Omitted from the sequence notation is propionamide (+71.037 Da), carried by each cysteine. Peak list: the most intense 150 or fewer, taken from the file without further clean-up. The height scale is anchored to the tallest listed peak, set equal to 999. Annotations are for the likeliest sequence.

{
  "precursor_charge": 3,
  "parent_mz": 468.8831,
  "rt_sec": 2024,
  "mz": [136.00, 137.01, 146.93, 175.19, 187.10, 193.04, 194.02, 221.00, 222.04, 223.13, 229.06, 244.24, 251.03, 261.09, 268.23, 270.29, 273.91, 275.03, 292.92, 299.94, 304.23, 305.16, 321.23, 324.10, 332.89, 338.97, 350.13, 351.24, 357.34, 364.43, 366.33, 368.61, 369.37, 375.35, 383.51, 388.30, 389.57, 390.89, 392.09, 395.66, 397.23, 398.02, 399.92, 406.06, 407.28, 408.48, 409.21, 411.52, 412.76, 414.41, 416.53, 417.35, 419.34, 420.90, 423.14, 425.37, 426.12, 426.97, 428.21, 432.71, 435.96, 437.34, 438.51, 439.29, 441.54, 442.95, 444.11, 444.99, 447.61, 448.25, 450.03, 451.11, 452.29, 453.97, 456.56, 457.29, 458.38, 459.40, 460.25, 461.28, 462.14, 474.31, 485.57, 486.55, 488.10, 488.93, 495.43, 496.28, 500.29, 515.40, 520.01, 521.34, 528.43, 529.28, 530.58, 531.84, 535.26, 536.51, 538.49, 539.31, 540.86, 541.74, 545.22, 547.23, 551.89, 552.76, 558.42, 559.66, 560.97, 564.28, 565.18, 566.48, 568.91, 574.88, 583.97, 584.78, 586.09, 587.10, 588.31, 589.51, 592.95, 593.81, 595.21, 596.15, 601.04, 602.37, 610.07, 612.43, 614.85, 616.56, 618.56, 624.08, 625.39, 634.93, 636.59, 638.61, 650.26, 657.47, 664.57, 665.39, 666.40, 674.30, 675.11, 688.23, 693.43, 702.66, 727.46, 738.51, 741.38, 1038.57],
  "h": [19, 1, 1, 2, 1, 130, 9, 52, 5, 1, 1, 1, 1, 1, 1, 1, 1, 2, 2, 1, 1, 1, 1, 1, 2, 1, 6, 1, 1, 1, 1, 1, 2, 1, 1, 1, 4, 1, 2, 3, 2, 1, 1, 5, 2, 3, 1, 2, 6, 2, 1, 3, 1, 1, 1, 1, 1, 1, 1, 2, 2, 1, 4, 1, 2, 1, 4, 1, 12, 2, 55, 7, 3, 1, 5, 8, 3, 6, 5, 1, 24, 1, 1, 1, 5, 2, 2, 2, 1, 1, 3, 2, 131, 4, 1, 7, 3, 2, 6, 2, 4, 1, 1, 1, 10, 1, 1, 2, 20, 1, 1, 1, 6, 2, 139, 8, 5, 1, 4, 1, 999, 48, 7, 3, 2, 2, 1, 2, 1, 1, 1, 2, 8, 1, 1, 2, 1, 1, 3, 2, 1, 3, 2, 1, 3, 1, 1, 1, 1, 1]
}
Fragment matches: 528.43 y8++, 592.95 y9++ +E, 450.03 y10+++ +Y, 221.00 b2 +GY, 583.97 y9-H2O++, 193.04 a2
Potential peptides: {"GYEDM[Oxidation]EEFLKK": "low"}

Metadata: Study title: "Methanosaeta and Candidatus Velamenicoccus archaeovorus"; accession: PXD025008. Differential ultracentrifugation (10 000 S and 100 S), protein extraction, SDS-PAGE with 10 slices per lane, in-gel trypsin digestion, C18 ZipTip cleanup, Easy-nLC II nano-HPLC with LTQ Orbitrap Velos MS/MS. The sample: run type: fraction series; organism: Methanosaeta and Candidatus Velamenicoccus archaeovorus (enrichment culture); material: cells; medium: methanogenic medium with limonene as carbon source; extract: 10 000 S pellet (10kS cells); fraction: gel slice 10. Digest: trypsin. The instrument was LTQ Orbitrap Velos, and the fragmentation method was CID. Fragments were measured at unit resolution, so match them within 0.5 m/z.